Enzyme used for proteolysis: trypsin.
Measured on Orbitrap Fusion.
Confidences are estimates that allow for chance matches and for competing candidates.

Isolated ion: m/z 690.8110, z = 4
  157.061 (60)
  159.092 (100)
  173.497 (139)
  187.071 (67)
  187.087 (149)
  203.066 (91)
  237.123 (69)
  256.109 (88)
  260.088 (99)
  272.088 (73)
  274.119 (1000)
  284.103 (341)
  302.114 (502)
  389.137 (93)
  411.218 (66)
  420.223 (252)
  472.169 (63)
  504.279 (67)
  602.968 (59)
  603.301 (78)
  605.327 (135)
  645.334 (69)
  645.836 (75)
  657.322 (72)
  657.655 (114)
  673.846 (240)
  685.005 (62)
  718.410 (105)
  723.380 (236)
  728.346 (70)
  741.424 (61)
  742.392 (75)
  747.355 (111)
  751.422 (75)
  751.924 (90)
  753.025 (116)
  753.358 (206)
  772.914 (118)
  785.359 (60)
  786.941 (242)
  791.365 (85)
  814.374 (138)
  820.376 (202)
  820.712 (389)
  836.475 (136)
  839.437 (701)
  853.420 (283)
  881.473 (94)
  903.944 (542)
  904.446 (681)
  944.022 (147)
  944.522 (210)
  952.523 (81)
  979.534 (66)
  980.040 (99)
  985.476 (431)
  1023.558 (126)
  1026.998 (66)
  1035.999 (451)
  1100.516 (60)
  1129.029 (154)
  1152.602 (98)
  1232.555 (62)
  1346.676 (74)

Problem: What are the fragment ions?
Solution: 504.279 is y4, 605.327 is y5 +T, 742.392 is y6 +H, 839.437 is y7 +P, 420.223 is y7^2, 952.523 is y8 +L, 1023.558 is y9 +A, 1152.602 is y10 +E, 645.334 is y11^2 +H, 1346.676 is y12 +G, 673.846 is y12^2, 723.380 is y13^2 +V, 772.914 is y14^2 +V, 853.420 is y15^2 +C(+58.01), 903.944 is y16^2 +T, 602.968 is y16^3, 985.476 is y17^2 +Y, 657.322 is y17^3, 1035.999 is y18^2 +T, 1100.516 is y19^2 +E, 1129.029 is y20^2 +G, 753.025 is y20^3, 791.365 is y21^3 +D, 820.376 is y22^3 +S, 302.114 is b2 +DW, 411.218 is y7-H2O^2, 1026.998 is y18-H2O^2, 284.103 is b2-H2O, 274.119 is a2, 187.071 is internal GE, 203.066 is internal SD, 260.088 is internal SDG, 159.092 is imm. W, 603.301 is y16^3 13C, 645.836 is y11^2 13C, 657.655 is y17^3 13C, 753.358 is y20^3 13C, 820.712 is y22^3 13C, 904.446 is y16^2 13C

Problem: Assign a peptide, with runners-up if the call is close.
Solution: DWSDGETYTC(+58.01)VVGHEALPHTVTER
P(correct): 0.99

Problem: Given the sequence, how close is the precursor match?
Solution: The calculated value is m/z 690.8106, and the resulting error is +0.6 ppm.

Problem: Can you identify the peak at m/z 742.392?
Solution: m/z 742.392 is y6: the last 6 residues (HTVTER), charge 1+.

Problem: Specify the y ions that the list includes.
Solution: y4, y5, y6, y7, y8, y9, y10, y11, y12, y13, y14, y15, y16, y17, y18, y19, y20, y21 and y22.

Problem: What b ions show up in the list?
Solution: b2.